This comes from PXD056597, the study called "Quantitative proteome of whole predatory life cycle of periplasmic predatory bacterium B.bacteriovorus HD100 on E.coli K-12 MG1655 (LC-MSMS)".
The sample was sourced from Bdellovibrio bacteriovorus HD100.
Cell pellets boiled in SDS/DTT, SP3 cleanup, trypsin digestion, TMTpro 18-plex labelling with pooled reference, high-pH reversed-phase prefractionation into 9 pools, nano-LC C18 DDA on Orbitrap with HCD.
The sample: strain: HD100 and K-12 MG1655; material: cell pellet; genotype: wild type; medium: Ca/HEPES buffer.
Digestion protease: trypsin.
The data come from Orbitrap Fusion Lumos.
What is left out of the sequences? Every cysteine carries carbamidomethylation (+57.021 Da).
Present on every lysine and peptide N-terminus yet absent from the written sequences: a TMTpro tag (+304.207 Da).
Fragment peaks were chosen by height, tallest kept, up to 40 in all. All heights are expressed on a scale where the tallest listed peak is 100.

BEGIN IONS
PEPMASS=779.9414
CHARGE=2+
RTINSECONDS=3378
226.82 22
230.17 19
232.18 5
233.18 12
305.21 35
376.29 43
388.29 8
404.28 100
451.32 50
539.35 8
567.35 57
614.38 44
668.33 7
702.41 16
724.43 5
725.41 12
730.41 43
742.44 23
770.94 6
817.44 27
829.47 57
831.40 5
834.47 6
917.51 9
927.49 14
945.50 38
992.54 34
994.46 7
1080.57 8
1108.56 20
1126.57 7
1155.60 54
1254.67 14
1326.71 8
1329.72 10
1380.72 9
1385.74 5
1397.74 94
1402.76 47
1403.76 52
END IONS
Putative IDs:
1. VYYSQYK	0.99
Modifications: only the fixed ones; Bond coverage: 6 of 6
Marked peaks: 451.32 = y1; 614.38 = y2; 742.44 = y3; 829.47 = y4; 992.54 = y5; 1155.60 = y6; 404.28 = b1; 567.35 = b2; 730.41 = b3; 817.44 = b4; 945.50 = b5; 1108.56 = b6; 724.43 = y3-H2O; 725.41 = y3-NH3; 927.49 = b5-H2O; 376.29 = a1; 539.35 = a2; 702.41 = a3; 917.51 = a5; 1080.57 = a6; 770.94 = p-H2O++; 305.21 = cleaved tag